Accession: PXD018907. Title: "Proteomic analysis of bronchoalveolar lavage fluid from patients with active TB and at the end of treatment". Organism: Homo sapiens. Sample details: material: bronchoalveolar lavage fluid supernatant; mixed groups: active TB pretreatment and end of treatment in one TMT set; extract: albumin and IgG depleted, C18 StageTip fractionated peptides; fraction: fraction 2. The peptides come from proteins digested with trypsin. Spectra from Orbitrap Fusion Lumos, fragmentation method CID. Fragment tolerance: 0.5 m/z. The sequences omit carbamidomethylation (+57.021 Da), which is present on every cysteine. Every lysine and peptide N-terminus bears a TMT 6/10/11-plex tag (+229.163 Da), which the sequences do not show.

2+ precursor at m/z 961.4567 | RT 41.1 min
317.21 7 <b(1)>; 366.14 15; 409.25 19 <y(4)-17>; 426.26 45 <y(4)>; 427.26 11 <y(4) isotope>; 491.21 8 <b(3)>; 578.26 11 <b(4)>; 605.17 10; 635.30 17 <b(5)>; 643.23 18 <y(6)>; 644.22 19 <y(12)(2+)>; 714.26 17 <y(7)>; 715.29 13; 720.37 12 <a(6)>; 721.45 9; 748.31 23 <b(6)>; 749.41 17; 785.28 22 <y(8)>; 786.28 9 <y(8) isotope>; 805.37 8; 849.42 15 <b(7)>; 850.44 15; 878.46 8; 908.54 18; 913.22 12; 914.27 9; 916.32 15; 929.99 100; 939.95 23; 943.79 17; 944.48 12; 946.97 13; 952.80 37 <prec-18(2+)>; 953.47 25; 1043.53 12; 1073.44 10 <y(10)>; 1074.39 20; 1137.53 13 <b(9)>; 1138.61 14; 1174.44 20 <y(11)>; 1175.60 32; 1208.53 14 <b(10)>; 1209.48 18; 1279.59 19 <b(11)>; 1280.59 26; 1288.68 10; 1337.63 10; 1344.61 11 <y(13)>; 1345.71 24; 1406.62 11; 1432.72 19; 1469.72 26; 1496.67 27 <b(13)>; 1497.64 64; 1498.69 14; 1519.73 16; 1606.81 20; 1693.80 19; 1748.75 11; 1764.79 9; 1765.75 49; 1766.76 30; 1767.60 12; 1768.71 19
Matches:
1. SSSSGLTCQAAGCPPGR - very high
Chemical formula: C73[13C]4H129N24[15N]O28S2
Precursor mass error: +0.2 ppm
Explained intensity: 33%
Taxon: Homo sapiens
Neutral mass: 1920.899 Da
Peptide ends: one end was not made by the enzyme
Order not shown by the fragments: C8-Q9, G12-C13, P14-R17